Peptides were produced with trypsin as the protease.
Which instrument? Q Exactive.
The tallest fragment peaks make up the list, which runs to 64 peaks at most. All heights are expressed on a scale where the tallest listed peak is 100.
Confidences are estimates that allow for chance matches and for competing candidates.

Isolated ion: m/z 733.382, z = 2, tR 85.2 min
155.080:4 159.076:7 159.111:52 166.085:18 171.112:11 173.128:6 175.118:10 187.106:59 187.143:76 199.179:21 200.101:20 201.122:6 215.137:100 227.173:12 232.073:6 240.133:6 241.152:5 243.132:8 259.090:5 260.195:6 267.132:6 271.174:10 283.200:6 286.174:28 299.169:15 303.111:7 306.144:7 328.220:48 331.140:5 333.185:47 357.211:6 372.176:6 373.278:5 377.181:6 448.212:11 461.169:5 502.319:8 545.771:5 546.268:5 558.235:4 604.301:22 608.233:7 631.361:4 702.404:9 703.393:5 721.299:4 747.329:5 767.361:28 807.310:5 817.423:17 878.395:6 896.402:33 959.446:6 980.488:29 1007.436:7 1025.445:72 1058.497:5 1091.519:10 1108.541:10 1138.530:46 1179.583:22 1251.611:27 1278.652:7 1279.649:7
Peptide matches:
- TLLIEEYGVDGTR - secure, 99%
Modifications: none | Matched intensity: 55% | Bond coverage: 9 of 12 | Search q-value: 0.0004 | Neutral mass: 1464.749 Da | Stretches of unproven order: T1-L2, G8-V9, G11-T12
Fragment assignments:
* 159.076 = internal-GT
* 175.118 = y1
* 187.143 = a2
* 199.179 = internal-LL-28
* 215.137 = b2
* 227.173 = internal-LL
* 243.132 = internal-IE
* 259.090 = internal-EE
* 328.220 = b3
* 333.185 = y3
* 372.176 = internal-IEE
* 448.212 = y4
* 604.301 = y6
* 767.361 = y7
* 878.395 = y8-18
* 896.402 = y8
* 1007.436 = y9-18
* 1025.445 = y9
* 1138.530 = y10
* 1251.611 = y11